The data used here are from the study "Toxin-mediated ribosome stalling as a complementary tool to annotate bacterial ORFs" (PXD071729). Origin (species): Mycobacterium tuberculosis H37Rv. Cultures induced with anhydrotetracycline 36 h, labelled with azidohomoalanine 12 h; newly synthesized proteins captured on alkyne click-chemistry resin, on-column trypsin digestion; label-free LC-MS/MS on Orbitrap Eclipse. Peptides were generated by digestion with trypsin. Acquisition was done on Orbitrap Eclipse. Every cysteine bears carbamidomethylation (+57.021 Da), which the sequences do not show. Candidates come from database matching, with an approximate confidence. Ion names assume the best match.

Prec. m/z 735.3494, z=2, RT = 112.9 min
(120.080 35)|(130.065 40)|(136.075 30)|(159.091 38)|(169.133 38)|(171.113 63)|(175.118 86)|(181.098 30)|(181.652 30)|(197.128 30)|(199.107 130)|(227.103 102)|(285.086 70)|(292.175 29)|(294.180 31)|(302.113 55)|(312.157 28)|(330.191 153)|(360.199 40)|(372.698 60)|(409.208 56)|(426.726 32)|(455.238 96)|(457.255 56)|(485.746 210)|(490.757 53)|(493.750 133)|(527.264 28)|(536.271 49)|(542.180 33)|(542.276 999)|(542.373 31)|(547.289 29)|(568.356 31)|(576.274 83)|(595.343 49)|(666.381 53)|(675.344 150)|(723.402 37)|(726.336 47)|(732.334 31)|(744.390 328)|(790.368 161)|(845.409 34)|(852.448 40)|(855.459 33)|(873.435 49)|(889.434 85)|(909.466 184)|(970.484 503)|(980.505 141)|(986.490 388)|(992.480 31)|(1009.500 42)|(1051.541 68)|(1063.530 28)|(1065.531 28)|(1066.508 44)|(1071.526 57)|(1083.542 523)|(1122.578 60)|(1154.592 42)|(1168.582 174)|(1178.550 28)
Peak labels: 175.12 y1 +R, 744.39 y6, 372.70 y6++, 873.44 y7 +E, 970.48 y8 +P, 485.75 y8++, 1071.53 y9 +T, 536.27 y9++, 1168.58 y10 +P, 302.11 b2 +WD, 527.26 y9-H2O++, 726.34 precursor-H2O++, 159.09 immonium W
Candidate: WDPTPEPEITER (confidence 0.99)
Modified residues: none
Chemical formula: C65H96N16O23
Mass error: +0.6 ppm
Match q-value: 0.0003
From protein: D-amino-acid oxidase (dao, P9WP27)
Residues: 238-249
Organism: Mycobacterium tuberculosis
Order taken from the database: W1-D2, P7-E11
Another precursor seems to contribute: LPEVGVAGEGAAAPPVDVSEANR, charge 3, m/z 735.71; its peaks: 360.20 y3, 576.27 y5, 595.34 b6, 666.38 b7, 675.34 y6, 723.40 b8, 790.37 y7, 852.45 b9, 889.43 y8, 909.47 b10, 980.51 b11, 986.49 y9, 1051.54 b12, 1083.54 y10, 1122.58 b13